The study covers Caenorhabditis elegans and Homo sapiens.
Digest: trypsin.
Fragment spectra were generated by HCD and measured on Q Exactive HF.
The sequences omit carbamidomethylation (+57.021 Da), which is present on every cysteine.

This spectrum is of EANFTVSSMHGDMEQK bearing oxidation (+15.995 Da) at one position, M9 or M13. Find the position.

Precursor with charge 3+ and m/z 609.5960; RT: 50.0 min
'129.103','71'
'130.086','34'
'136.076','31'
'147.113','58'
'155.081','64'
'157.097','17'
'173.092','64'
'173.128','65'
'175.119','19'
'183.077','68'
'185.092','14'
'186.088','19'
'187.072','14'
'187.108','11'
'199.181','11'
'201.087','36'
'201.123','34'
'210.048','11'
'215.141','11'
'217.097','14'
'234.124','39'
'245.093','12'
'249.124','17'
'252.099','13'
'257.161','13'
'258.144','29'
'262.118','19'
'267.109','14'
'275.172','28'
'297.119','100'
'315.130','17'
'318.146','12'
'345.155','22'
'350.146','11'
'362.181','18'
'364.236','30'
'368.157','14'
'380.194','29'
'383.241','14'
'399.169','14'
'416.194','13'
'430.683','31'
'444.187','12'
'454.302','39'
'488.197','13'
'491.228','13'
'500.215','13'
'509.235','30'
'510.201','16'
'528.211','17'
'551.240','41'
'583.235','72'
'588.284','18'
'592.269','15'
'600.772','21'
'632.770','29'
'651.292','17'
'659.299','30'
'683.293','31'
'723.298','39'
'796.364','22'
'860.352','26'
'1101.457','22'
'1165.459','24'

The position is M13, as in EANFTVSSMHGDM(+15.99)EQK. The modification must be on M13, not on M9, to fit y7²⁺ at 430.683, y6 at 723.298 and y7 at 860.352.

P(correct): 0.99
Annotation:
147.113	y1 +K
275.172	y2 +Q
723.298	y6
860.352	y7 +H
430.683	y7²⁺
1165.459	y10 +SSM
583.235	y10²⁺
632.770	y11²⁺ +V
683.293	y12²⁺ +T
201.087	b2 +EA
315.130	b3 +N
129.103	y1-H2O
130.086	y1-NH3
257.161	y2-H2O
258.144	y2-NH3
659.299	y6-CH4SO
796.364	y7-CH4SO
1101.457	y10-CH4SO
600.772	y11-CH4SO²⁺
651.292	y12-CH4SO²⁺
183.077	b2-H2O
297.119	b3-H2O
444.187	b4-H2O
173.092	a2
173.128	internal-TV-CO
186.088	internal-AN
187.108	internal-VS
201.123	internal-TV
234.124	internal-NF-CO
249.124	internal-FT
262.118	internal-NF